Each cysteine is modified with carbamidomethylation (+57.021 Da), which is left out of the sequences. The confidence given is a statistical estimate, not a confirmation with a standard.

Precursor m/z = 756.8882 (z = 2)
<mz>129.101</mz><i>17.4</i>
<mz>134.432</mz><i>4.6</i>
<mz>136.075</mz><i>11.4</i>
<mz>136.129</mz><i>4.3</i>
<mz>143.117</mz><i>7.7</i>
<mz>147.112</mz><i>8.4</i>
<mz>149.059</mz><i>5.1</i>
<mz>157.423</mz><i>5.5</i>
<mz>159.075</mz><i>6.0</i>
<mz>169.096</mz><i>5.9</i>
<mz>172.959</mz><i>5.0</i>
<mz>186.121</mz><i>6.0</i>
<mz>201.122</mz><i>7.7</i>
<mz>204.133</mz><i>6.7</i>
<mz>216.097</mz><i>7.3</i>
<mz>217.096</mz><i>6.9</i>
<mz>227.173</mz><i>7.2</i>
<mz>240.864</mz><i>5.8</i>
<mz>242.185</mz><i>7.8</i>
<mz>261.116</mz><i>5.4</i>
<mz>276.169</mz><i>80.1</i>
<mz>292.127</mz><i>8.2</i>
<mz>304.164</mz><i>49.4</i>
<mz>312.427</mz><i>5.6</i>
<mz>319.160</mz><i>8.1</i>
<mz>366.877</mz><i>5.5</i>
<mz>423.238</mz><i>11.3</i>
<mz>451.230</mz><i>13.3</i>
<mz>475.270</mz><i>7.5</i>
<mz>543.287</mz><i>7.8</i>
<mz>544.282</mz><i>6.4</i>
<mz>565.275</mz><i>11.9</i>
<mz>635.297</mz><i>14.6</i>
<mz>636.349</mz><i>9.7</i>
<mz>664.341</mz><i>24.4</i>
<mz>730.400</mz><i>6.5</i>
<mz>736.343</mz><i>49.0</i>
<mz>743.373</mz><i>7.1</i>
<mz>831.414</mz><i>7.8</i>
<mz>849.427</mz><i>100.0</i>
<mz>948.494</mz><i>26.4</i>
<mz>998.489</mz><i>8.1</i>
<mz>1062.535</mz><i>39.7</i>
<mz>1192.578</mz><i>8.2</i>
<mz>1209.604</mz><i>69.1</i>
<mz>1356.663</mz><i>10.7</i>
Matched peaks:
147.112: y1
204.133: y2
319.160: y3
635.297: y6
736.343: y7
849.427: y8
948.494: y9
1062.535: y10
1209.604: y11
1356.663: y12
304.164: b2
451.230: b3
565.275: b4
664.341: b5
186.121: y2-H2O
831.414: y8-H2O
1192.578: y11-NH3
129.101: a1
276.169: a2
423.238: a3
636.349: a5
216.097: int TN
Peptide call: K[Formyl]FFNVLTTNTDGK
P(correct): 90%
Mods: formylation on K1
Matched intensity: 78%
Source protein: Gamma-glutamyl hydrolase (GGH, Q92820)
Observed mass: 1511.762 Da

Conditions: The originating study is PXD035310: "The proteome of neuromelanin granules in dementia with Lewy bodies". The analysed material came from Homo sapiens. The proteins had been digested by trypsin. Fragmentation: HCD; instrument: Orbitrap Fusion Lumos.